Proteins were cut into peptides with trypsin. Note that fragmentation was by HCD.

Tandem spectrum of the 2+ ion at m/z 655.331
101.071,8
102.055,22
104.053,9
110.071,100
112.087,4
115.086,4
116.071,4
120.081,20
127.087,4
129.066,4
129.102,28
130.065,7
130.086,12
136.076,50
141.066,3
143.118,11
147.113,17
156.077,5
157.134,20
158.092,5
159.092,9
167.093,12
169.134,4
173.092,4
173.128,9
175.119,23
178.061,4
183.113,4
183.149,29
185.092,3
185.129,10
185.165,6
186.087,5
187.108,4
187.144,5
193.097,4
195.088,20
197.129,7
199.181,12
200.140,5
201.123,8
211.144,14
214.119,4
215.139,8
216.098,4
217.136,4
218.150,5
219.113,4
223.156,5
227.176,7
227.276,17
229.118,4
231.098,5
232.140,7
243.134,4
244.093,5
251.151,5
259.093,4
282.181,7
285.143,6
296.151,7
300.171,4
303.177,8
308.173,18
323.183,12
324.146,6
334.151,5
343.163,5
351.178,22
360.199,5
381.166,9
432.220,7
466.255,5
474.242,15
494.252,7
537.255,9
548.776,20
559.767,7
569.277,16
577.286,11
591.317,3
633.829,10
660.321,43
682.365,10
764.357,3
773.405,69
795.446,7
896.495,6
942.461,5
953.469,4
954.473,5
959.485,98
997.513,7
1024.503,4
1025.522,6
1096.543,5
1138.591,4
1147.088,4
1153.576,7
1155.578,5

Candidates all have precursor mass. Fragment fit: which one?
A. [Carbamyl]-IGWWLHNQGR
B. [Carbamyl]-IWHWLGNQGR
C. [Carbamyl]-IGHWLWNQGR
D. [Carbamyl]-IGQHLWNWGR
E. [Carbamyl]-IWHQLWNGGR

Answer: C
Number of matched b and y ions: 9 for A, 6 for B, 14 for C, 7 for D and 4 for E.

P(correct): 90%
Ion assignments:
101.071  immonium Q
110.071  immonium H
112.087  immonium R-NH3
129.102  a(1)+
158.092  y(1)-NH3+
159.092  immonium W
167.093  internal GH-CO
175.119  y(1)+
186.087  internal QG
195.088  internal GH
214.119  b(2)+
232.140  y(2)+
296.151  internal HW-CO
300.171  internal WL
323.183  a(3)+
324.146  internal HW
351.178  b(3)+
360.199  y(3)+
381.166  internal GHW
474.242  y(4)+
494.252  internal GHWL
537.255  b(4)+
548.776  y(8)++
559.767  b(9)-NH3++
577.286  y(9)++
660.321  y(5)+
773.405  y(6)+
942.461  y(7)-NH3+
959.485  y(7)+
1096.543  y(8)+
1153.576  y(9)+